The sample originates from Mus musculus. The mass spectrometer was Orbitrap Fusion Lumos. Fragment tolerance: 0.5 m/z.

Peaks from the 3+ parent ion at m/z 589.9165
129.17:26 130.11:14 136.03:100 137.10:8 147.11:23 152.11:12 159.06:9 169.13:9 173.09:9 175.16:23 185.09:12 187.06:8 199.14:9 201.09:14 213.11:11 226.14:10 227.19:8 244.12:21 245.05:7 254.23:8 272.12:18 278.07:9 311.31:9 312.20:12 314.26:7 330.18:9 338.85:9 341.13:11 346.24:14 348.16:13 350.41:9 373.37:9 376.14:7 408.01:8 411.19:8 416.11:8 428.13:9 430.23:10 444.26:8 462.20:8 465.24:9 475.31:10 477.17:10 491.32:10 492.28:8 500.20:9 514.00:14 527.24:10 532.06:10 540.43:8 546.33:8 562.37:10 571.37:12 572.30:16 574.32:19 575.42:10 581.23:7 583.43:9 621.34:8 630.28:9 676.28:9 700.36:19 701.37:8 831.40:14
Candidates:
1. FPQGPPSQMGS[Phospho]PMGNR (prob. 0.99)
Modifications: phosphorylation on S11; Elemental formula: C71H111N22O25PS2; Matched intensity: 22%; Source protein: Paraspeckle component 1 (Pspc1, Q8R326); Position in protein: 467-482; Observed mass: 1766.728 Da
Labelled peaks: 175.16 y1, 346.24 y3, 477.17 y4, 574.32 y5, 465.24 y8 2+, 373.37 b3, 430.23 b4, 527.24 b5, 272.12 y2-NH3, 700.36 y7-H3PO4, 831.40 y8-H3PO4, 416.11 y8-H3PO4 2+, 701.37 y7-H3PO4 iso1